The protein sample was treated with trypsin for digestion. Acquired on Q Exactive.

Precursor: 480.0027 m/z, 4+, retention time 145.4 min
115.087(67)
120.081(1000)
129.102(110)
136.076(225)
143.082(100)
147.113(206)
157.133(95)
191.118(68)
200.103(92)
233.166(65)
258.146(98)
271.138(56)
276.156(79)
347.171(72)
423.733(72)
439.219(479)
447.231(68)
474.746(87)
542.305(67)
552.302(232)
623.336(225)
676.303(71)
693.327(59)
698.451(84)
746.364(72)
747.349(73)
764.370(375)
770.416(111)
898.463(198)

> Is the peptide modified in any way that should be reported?
Nope.

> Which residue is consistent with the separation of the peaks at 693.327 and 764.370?
That is a gap of 71.043, so it matches alanine (A) (residue mass 71.037).

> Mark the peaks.
147.113 -> y1 | 276.156 -> y2 | 439.219 -> y3 | 552.302 -> y4 | 623.336 -> y5 | 770.416 -> y6 | 898.463 -> y8 | 693.327 -> b7 | 347.171 -> b7²⁺ | 764.370 -> b8 | 474.746 -> b10²⁺ | 129.102 -> y1-H2O | 258.146 -> y2-H2O | 676.303 -> b7-NH3 | 746.364 -> b8-H2O | 747.349 -> b8-NH3 | 115.087 -> internal AA-CO | 143.082 -> internal AA | 200.103 -> internal AGA | 271.138 -> internal AAGA | 120.081 -> imm(F) | 136.076 -> imm(Y)

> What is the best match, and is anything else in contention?
1. QHLGEAGALAAGAFALYEK (confidence 99%)

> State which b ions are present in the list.
b7, b8 and b10.

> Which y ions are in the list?
y1, y2, y3, y4, y5, y6 and y8.

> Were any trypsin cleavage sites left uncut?
Count: 0.